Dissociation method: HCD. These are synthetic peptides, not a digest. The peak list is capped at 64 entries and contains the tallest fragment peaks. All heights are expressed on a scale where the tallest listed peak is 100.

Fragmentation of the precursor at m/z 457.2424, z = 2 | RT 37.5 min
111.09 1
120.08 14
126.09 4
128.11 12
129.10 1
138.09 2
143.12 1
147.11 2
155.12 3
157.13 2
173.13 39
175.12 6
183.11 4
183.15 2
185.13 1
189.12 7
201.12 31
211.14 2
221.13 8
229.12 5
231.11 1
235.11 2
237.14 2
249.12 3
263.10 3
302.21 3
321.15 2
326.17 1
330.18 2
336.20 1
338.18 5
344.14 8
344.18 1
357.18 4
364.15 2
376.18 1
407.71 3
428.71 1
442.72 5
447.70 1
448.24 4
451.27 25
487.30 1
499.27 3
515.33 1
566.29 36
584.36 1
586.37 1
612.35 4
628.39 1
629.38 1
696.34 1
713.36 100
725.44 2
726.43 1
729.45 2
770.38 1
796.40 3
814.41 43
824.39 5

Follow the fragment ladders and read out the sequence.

The precursor at m/z 457.2424, charge 2+, has a neutral mass of 912.470 Da.

From the C-terminus, the y series, with water plus one proton (19.018) as its origin:
y1 175.12: +156.10 = R
y2 338.18: +163.06 = Y
y3 451.27: +113.09 = L/I
y4 566.29: +115.02 = D
y5 713.36: +147.07 = F
y6 814.41: +101.05 = T
From the end of the y ladder to the whole peptide (MH+): 99.07 = V

Matched to VTFDLYR, 912.471 Da calc. The ladders do not distinguish L from I.

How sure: almost certain
Explained peaks:
  175.12 y1+
  338.18 y2+
  451.27 y3+
  566.29 y4+
  713.36 y5+
  357.18 y5++
  814.41 y6+
  407.71 y6++
  201.12 b2+
  321.15 y2-NH3+
  696.34 y5-NH3+
  796.40 y6-H2O+
  183.11 b2-H2O+
  330.18 b3-H2O+
  173.13 a2+
  448.24 parent-H2O++
  221.13 internal TF-CO
  229.12 internal DL
  231.11 internal TF-H2O
  235.11 internal FD-CO
  249.12 internal TF
  263.10 internal FD
  364.15 internal TFD
  376.18 internal FDL
  120.08 F immonium